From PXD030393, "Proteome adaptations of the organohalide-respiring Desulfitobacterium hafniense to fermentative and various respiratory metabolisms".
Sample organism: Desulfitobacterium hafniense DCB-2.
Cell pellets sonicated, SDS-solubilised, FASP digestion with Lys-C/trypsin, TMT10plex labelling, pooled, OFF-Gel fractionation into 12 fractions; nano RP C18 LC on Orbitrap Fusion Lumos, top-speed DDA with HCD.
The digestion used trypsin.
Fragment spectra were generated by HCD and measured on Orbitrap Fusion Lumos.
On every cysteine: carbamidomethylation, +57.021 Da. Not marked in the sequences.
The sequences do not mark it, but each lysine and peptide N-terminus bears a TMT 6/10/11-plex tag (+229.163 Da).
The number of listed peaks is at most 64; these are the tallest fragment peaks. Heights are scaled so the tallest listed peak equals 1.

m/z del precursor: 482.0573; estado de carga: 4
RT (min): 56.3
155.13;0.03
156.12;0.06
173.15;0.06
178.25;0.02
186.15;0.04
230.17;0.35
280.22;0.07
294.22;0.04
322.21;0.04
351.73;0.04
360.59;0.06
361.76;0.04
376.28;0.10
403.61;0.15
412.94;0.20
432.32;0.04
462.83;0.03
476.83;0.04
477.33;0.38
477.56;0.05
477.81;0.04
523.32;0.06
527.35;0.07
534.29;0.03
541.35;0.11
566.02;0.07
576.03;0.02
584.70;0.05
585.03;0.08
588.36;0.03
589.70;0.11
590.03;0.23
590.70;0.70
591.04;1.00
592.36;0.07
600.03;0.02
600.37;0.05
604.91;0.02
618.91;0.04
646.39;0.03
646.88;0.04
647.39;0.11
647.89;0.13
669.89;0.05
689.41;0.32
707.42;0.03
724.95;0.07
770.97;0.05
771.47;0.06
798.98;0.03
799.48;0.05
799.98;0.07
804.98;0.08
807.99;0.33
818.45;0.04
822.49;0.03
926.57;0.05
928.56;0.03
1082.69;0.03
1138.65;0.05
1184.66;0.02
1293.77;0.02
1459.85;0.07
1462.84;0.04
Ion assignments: cleaved tag = 230.17, b1²⁺ = 294.22, y1 = 376.28, b4³⁺ = 412.94, y2 = 477.33, p-H2O⁴⁺ = 477.56, p-NH3⁴⁺ = 477.81, y6²⁺ = 588.36, y3 = 592.36, b4²⁺ = 618.91, y7²⁺ = 669.89, y4 = 689.41, b6²⁺ = 724.95, y5 = 818.45
What it could be:
- KYKEPDTK	99%
Modified residues: only the fixed ones | Calculated monoisotopic mass: 1924.1805 Da | Explained intensity: 27% | Backbone bonds with an ion: 7 of 7 | Precursor neutral mass: 1924.200 Da